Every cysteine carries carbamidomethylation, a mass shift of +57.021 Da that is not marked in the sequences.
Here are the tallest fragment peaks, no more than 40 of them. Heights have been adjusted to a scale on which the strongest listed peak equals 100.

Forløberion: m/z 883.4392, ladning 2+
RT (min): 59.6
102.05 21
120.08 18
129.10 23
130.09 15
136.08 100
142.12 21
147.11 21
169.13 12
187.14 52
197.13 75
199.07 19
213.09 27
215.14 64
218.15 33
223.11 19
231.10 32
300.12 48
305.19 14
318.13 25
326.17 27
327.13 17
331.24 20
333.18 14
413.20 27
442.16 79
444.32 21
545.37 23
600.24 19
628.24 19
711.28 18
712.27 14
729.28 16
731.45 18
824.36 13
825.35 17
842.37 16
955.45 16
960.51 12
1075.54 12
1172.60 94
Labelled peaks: 147.11 (y1 +K), 218.15 (y2 +A), 331.24 (y3 +L), 444.32 (y4 +L), 545.37 (y5 +T), 731.45 (y6 +W), 960.51 (y8 +ND), 1075.54 (y9 +D), 1172.60 (y10 +P), 215.14 (b2 +LT), 129.10 (y1-18), 130.09 (y1-17), 197.13 (b2-18), 326.17 (b3-18), 413.20 (b4-18), 187.14 (a2), 213.09 (int(PD)), 231.10 (int(TE)), 300.12 (int(TES-18)), 318.13 (int(TES)), 327.13 (int(PDN)), 442.16 (int(PDND)), 628.24 (int(PDNDW)), 729.28 (int(PDNDWT)), 102.05 (imm E), 136.08 (imm Y)
Proposed peptides:
* LTESYPDNDWTLLAK (0.99)
Modified residues: none
Molecular formula: C80H120N18O27
Calculated mass: 1764.8570 Da
Precursor error: +3.9 ppm
Share of listed intensity explained: 80%
Bonds covered: 10 of 14
Protein: Tetratricopeptide repeat-like domain-containing protein (HMPREF9195_00139, A0AA87NU22)
Position in protein: 200-214
Residues the ladder does not order: L1-T2, E3-Y5, N8-D9

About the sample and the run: Experimental condition: material: cell pellet. Proteins were proteolysed with trypsin. MS instrument: Q Exactive.